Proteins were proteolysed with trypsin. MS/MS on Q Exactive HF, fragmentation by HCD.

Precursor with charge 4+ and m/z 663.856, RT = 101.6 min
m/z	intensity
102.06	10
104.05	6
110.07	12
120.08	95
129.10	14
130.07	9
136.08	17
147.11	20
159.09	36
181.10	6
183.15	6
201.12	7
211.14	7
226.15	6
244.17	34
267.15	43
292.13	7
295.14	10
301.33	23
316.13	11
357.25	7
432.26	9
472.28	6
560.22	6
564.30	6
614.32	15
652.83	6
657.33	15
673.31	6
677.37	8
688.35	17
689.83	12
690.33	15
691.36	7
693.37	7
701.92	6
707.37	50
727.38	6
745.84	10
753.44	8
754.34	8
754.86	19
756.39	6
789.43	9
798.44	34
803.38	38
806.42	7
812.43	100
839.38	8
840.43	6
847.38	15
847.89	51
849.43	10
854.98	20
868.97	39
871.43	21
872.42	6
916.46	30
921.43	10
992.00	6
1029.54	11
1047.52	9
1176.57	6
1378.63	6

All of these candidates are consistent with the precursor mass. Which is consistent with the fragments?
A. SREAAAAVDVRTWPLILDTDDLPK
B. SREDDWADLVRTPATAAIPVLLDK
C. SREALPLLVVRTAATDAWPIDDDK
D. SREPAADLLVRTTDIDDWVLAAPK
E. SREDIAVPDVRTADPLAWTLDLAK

Choice A (SREAAAAVDVRTWPLILDTDDLPK). Per candidate, the matched b and y ions number 15 for A, 1 for B, 1 for C, 5 for D and 3 for E.

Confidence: 0.99
Marked peaks:
102.06,imm. E
129.10,y1-H2O
147.11,y1
159.09,imm. W
183.15,internal-PL-CO
211.14,internal-PL
226.15,y2-H2O
244.17,y2
357.25,y3
472.28,y4
614.32,b12^2+
657.33,b7
688.35,y6
707.37,b13^2+
756.39,b8
803.38,y7
812.43,b15^2+
868.97,b16^2+
871.43,b9
916.46,y8
1029.54,y9